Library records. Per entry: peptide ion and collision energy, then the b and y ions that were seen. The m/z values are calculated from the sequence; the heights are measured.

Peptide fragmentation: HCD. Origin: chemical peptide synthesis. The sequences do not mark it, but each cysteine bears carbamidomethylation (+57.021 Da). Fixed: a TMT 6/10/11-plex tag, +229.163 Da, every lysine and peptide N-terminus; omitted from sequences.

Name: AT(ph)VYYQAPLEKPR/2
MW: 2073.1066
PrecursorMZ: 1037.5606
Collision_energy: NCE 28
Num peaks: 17
272.1717 54 y2
301.2073 91 b1
482.2213 82 b2
581.2897 30 b3
629.4296 72 y3
744.3531 54 b4
758.4722 9 y4
796.9536 20 y11++
907.4164 28 b5
968.6090 100 y6
1035.4750 34 b6
1039.6461 69 y7
1106.5121 34 b7
1167.7047 45 y8
1330.7681 70 y9
1493.8314 91 y10
1592.8998 76 y11

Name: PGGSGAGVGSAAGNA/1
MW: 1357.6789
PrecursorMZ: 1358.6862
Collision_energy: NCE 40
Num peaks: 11
327.2230 7 b1
384.2444 45 b2
441.2659 39 b3
528.2979 45 b4
585.3194 66 b5
656.3565 65 b6
713.3780 100 b7
812.4464 31 b8
869.4678 25 b9
956.4999 30 b10
1027.5370 9 b11

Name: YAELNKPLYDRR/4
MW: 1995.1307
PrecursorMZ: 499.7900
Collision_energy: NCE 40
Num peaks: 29
166.1137 59 y2++
175.1190 63 y1
223.6271 2 y3++
305.1588 4 y4++
331.2201 20 y2
361.7008 3 y5++
392.9065 3 y7+++
393.2336 27 b1
410.2272 19 y6++
446.2470 2 y3
464.2707 49 b2
468.6155 4 y9+++
511.6297 2 y10+++
535.3088 4 y11+++
588.8561 4 y7++
589.3527 26 b6++
593.3132 100 b3
608.0136 4 b11+++
609.3104 4 y4
637.8791 3 b7++
645.8776 3 y8++
694.4211 4 b8++
702.4197 2 y9++
706.3973 29 b4
722.3944 3 y5
766.9410 1 y10++
819.4471 10 y6
820.4402 18 b5
833.4662 8 b10++

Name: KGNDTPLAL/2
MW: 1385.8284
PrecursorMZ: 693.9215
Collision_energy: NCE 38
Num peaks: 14
132.1019 3 y1
203.1390 4 y2
316.2231 1 y3
413.2758 7 y4
437.2634 100 b4++
487.7872 42 b5++
536.3136 24 b6++
587.4281 3 b1
592.8556 63 b7++
628.3741 27 b8++
758.4925 1 b3
873.5194 16 b4
974.5671 9 b5
1184.7040 1 b7